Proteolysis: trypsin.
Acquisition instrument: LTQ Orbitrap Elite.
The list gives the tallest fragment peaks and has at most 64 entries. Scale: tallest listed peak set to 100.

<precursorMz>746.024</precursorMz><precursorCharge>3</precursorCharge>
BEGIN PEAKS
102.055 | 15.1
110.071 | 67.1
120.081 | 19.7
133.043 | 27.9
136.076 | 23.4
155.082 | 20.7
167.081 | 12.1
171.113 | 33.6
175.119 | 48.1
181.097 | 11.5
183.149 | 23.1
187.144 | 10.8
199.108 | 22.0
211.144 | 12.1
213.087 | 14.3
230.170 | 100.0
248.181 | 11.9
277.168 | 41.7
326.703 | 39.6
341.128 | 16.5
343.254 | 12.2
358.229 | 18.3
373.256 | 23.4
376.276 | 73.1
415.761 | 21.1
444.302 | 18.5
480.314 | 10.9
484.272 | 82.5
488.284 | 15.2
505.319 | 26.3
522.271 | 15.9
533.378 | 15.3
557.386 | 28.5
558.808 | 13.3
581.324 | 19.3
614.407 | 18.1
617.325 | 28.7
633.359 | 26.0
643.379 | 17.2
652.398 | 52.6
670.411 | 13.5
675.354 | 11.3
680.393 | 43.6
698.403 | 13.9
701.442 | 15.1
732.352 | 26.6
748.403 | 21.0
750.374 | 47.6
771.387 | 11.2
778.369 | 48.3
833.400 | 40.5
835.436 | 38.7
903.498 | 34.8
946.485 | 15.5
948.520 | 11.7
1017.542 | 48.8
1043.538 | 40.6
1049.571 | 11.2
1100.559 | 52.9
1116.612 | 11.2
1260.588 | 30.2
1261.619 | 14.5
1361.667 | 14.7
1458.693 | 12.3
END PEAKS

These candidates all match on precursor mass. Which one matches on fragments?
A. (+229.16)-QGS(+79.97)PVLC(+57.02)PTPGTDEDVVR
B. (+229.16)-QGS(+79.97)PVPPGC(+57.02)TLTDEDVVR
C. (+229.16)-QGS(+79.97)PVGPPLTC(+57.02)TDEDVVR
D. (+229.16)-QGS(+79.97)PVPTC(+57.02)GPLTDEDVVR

The answer is D. How many b and y ions does each candidate match? 9 for A, 10 for B, 9 for C and 14 for D.

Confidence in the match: 99%
Peak identities: 230.170: whole tag, 484.272: b3-H3PO4, 1100.559: y10, 778.369: b5, 175.119: y1, 750.374: a5, 680.393: b5-H3PO4, 1043.538: y9, 833.400: y7, 1260.588: y11, 617.325: y5, 133.043: immonium C(cam), 732.352: y6, 373.256: y3, 581.324: b4-H3PO4, 358.229: b1, 522.271: y9(2+), 946.485: y8, 488.284: y4, 102.055: immonium E, 1458.693: y13